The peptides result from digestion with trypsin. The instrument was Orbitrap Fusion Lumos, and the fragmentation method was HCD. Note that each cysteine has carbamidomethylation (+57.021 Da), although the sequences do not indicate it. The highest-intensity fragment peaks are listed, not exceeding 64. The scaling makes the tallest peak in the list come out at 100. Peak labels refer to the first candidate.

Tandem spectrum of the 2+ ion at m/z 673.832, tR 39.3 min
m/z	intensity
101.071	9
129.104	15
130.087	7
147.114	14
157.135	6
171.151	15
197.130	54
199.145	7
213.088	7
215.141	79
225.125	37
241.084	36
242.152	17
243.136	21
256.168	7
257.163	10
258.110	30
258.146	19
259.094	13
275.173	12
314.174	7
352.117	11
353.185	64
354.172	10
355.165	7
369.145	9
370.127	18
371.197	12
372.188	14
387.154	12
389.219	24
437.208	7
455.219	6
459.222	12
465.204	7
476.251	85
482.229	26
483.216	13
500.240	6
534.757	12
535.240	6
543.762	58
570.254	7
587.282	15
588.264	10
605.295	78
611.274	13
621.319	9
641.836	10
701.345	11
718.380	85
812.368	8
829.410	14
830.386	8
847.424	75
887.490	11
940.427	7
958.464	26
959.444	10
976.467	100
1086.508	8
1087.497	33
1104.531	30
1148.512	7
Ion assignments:
| m/z | ion |
|---|---|
| 976.467 | y_8 |
| 476.251 | y_4 |
| 718.380 | y_6 |
| 215.141 | a_2 |
| 605.295 | y_5 |
| 847.424 | y_7 |
| 353.185 | b_3-H2O |
| 543.762 | y_9-H2O^2 |
| 225.125 | b_2-H2O |
| 241.084 | int. EE-H2O |
| 1087.497 | y_9-NH3 |
| 258.110 | int. QE |
| 1104.531 | y_9 |
| 958.464 | y_8-H2O |
| 482.229 | b_4-H2O |
| 389.219 | y_3 |
| 243.136 | b_2 |
| 258.146 | y_2-NH3 |
| 242.152 | int. LQ |
| 129.104 | y_1-H2O |
| 587.282 | y_5-H2O |
| 372.188 | y_3-NH3 |
| 147.114 | y_1 |
| 829.410 | y_7-H2O |
| 259.094 | int. EE |
| 611.274 | b_5-H2O |
| 483.216 | b_4-NH3 |
| 371.197 | b_3 |
| 387.154 | int. QEE |
| 275.173 | y_2 |
| 459.222 | y_4-NH3 |
| 354.172 | b_3-NH3 |
| 588.264 | y_5-NH3 |
| 959.444 | y_8-NH3 |
| 257.163 | y_2-H2O |
| 369.145 | int. QEE-H2O |
| 101.071 | immonium Q |
| 1086.508 | y_9-H2O |
| 940.427 | b_8-H2O |
| 130.087 | y_1-NH3 |
| 500.240 | b_4 |
Proposed peptides:
- ELQEELESNQK [near certain]
PTMs: none; Formula: C55H91N15O24; Monoisotopic mass: 1345.6361 Da; Bonds covered: 9 of 10; Neutral mass: 1345.649 Da; Residues the ladder does not order: E1-L2